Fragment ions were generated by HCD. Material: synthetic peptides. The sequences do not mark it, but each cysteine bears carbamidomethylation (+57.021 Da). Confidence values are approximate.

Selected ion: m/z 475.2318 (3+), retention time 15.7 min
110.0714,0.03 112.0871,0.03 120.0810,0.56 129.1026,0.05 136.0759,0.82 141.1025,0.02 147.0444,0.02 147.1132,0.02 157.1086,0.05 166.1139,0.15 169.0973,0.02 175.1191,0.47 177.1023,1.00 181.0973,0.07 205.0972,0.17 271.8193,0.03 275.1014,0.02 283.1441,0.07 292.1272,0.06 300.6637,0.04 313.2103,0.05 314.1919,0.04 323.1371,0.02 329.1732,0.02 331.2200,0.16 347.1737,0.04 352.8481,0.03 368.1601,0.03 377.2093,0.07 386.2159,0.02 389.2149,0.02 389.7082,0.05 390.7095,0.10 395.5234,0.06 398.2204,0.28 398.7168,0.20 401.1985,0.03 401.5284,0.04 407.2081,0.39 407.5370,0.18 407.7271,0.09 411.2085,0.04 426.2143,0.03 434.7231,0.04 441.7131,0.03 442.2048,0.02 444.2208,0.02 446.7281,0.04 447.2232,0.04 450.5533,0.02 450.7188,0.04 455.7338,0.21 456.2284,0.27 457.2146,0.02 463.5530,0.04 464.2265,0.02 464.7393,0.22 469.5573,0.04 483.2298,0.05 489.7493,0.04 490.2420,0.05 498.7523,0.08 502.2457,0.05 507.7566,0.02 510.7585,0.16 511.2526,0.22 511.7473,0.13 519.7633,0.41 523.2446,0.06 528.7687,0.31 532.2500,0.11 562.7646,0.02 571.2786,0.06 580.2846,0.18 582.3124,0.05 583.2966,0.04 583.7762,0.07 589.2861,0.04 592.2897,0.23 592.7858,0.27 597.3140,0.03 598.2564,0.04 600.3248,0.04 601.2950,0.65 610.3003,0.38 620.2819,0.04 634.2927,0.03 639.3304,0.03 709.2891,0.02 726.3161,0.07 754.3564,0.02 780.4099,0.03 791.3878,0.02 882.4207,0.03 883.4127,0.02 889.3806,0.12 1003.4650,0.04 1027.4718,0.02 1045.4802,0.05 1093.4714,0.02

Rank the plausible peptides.
1. GFYQDGRPGDRR, probability 0.99

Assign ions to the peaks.
175.12  y1 +R
331.22  y2 +R
166.11  y2^2
600.32  y5 +PGD
300.66  y5^2
464.74  y8^2 +DGR
528.77  y9^2 +Q
352.85  y9^3
610.30  y10^2 +Y
205.10  b2 +GF
368.16  b3 +Y
1093.47  b10
157.11  y1-H2O
313.21  y2-H2O
314.19  y2-NH3
582.31  y5-H2O
583.30  y5-NH3
398.22  y7-H2O^2
398.72  y7-NH3^2
455.73  y8-H2O^2
456.23  y8-NH3^2
519.76  y9-H2O^2
601.30  y10-H2O^2
177.10  a2
469.56  prec-NH3^3
292.13  int(YQ)
457.21  int(QDGR)
112.09  immonium R-NH3
120.08  immonium F
136.08  immonium Y